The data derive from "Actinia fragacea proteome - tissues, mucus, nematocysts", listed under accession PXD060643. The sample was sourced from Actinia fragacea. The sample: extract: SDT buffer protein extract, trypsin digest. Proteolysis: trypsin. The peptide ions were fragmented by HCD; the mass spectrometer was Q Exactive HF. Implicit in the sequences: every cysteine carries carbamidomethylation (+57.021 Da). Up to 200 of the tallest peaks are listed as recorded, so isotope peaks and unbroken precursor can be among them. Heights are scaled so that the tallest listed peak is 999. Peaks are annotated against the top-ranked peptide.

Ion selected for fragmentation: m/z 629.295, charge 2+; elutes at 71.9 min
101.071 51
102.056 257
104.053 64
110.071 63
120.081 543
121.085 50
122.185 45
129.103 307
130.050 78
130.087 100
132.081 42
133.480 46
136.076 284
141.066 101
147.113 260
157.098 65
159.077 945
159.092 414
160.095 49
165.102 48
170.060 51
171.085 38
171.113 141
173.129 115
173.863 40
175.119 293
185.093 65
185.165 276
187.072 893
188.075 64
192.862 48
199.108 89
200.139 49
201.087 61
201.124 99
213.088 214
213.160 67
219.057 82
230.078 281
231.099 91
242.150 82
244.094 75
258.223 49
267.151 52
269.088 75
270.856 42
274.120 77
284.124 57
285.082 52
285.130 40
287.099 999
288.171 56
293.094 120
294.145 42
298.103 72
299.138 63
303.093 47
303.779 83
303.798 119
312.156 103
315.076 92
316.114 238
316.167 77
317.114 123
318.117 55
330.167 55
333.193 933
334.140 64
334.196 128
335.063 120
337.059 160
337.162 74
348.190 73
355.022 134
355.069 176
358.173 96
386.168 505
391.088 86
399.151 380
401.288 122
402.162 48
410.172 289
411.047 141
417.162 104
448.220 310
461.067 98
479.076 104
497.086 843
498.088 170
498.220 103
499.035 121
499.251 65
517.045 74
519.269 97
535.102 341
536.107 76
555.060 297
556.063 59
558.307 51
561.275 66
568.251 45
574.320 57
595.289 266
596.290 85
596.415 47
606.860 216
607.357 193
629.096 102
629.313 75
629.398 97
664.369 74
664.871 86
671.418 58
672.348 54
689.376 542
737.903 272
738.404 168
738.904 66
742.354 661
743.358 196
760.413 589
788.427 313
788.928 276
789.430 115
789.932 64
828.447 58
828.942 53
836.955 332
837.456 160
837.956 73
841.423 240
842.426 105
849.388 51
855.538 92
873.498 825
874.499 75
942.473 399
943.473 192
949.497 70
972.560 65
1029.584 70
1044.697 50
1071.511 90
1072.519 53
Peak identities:
E immonium: 102.056
F immonium: 120.081
F immonium isotope: 121.085
y1-H2O: 129.103
y1-NH3: 130.087
y1: 147.113
a2: 159.077
W immonium: 159.092
W immonium isotope: 160.095
b2: 187.072
b2 isotope: 188.075
b3-H2O: 298.103
internal ETV-H2O: 312.156
b3: 316.114
y2-NH3: 316.167
internal ETV: 330.167
y2: 333.193
y2 isotope: 334.196
internal TVF: 348.190
b4-H2O: 399.151
internal FFD: 410.172
b4: 417.162
y3: 448.220
b5-H2O: 498.220
y4: 595.289
y4 isotope: 596.290
y5: 742.354
y5 isotope: 743.358
y6: 841.423
y6 isotope: 842.426
y7: 942.473
y7 isotope: 943.473
y8: 1071.511
y8 isotope: 1072.519
Shortlist:
* DAETVFFDWK	99%
Modified residues: none
Formula: C60H80N12O18
Monoisotopic mass: 1256.5714 Da
Share of listed intensity explained: 38%
Bond coverage: 8 of 9
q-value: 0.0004
Order not shown by the fragments: D1-A2